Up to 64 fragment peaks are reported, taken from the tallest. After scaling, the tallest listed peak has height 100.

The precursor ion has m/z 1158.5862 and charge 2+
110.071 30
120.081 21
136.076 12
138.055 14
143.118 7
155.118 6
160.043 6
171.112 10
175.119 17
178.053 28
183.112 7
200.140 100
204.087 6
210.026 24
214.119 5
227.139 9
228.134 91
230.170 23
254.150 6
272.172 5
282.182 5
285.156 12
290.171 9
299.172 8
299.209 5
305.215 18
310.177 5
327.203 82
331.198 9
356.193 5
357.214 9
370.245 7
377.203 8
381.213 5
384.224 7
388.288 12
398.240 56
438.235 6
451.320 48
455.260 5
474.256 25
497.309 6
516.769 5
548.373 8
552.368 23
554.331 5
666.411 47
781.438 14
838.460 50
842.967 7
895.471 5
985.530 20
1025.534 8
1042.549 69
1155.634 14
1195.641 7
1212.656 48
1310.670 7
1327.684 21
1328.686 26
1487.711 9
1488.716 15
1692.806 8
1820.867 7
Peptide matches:
  NIVAVGAGFC[Carbamidomethyl]DGLGFGDNTK[TMTpro] | 0.99
Precursor error: +1.6 ppm | Explained intensity: 70% | Backbone bonds with an ion: 16 of 19 | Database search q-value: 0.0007 | Protein: Glycerol-3-phosphate dehydrogenase [NAD(+)], cytoplasmic (Gpd1, P13707) | Organism: Mus musculus | Order not fixed by the main ion series: N1-I2, A7-F9
Assigned peaks: Imm-F 120.08; internal VA-28 143.12; internal VA 171.11; a2 200.14; b2 228.13; internal VGAG 285.16; internal AVGA 299.17; a3 299.21; whole tag 305.22; b3-17 310.18; b3 327.20; a4 370.25; b4-17 381.21; b4 398.24; y1 451.32; b5 497.31; y2 552.37; b6 554.33; y3 666.41; y4 781.44; y5 838.46; y6 985.53; y7 1042.55; y8 1155.63; y9 1212.66; y10 1327.68; y10+i 1328.69; y11 1487.71; y11+i 1488.72

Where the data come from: Organisms in this study: Acyrthosiphon pisum and Mus musculus. Experimental condition: material: tissue membrane protein fraction (pooled TMT mix of six tissues); tmt channels: kidney, heart, brain, liver, brown adipose tissue, white adipose tissue (2 replicates each), tissue mixture; extract: SDC-ACE enriched de-palmitoylated peptides; method: TMTpro labelling, high pH RP fractionation, Orbitrap Exploris 480, HCD; fraction: high pH fraction 04. The digesting enzyme was trypsin. Fragmentation type: HCD.